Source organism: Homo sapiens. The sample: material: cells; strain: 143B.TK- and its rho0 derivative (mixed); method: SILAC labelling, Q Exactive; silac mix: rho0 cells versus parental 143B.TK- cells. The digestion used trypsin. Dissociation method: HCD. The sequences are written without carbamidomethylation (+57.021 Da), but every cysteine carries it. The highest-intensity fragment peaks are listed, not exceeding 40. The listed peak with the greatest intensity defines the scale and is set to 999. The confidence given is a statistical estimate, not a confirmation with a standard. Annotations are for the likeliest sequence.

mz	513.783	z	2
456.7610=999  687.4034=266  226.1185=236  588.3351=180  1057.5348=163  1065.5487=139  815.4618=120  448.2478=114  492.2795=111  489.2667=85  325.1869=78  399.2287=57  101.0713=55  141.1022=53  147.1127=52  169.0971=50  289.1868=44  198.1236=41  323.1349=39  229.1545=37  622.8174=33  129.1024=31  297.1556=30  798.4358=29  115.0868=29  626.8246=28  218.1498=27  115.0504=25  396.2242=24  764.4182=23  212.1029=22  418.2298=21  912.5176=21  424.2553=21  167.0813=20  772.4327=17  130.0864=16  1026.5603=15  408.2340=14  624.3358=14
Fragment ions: 147.1127 y1 | 218.1498 y2 | 289.1868 y3 | 418.2298 y4 | 489.2667 y5 | 588.3351 y6 | 687.4034 y7 | 815.4618 y8 | 408.2340 y8 2+ | 912.5176 y9 | 456.7610 y9 2+ | 115.0504 b1 | 212.1029 b2 | 129.1024 y1-H2O | 130.0864 y1-NH3 | 798.4358 y8-NH3 | 399.2287 y8-H2O 2+ | 448.2478 y9-NH3 2+ | 323.1349 b3-NH3 | 1026.5603 parent | 198.1236 int(PQ-CO) | 226.1185 int(PQ) | 325.1869 int(PQV) | 424.2553 int(PQVV) | 624.3358 int(PQVVAE) | 101.0713 Q immonium
Candidate sequences: {"[+43.0058]-APQVVAEAAK": "99%"}
Elemental formula: C44H75N13O15
Matched intensity: 78%
Cleavages seen: 9 of 9
From protein: H/ACA ribonucleoprotein complex subunit DKC1 (DKC1, O60832)
Residues the ladder does not order: none